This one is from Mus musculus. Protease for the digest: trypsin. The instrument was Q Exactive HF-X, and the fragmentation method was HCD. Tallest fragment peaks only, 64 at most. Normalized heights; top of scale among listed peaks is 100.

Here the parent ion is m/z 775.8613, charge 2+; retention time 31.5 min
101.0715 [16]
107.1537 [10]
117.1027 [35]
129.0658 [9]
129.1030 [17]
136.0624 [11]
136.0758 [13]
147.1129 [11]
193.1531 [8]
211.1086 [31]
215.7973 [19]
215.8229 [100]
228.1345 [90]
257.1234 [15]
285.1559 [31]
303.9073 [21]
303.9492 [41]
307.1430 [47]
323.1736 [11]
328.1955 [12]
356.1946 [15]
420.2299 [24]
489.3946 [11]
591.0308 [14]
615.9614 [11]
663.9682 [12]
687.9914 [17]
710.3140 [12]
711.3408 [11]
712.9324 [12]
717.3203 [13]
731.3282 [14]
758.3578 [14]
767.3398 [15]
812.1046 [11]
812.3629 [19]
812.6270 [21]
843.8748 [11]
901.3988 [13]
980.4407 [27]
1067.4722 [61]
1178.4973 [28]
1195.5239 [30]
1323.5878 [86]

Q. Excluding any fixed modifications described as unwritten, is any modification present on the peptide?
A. Reportable modification: yes; carbamidomethylation on C13.

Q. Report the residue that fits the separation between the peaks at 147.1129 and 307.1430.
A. The gap amounts to 160.0301; the matching residue is cysteine (C) with carbamidomethylation at residue mass 160.0306.

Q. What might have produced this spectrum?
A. VQGAQSSDQTEIC[+57.0215]K
ID confidence: 99%

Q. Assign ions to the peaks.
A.
- b2, 228.1345
- y12, 1323.5878
- y9, 1067.4722
- y2, 307.1430
- b2-17, 211.1086
- b3, 285.1559
- y10, 1195.5239
- y10-17, 1178.4973
- y8, 980.4407
- y3, 420.2299
- y1-18, 129.1030
- immonium Q, 101.0715
- b4, 356.1946
- prec-17^2, 767.3398
- internal QGA, 257.1234
- b9, 901.3988
- y13-18^2, 717.3203
- a4, 328.1955
- y1, 147.1129
- internal GA, 129.0658

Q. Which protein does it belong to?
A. Thyroid hormone receptor interactor 11 (Trip11, B2RY51), residues 200 to 213.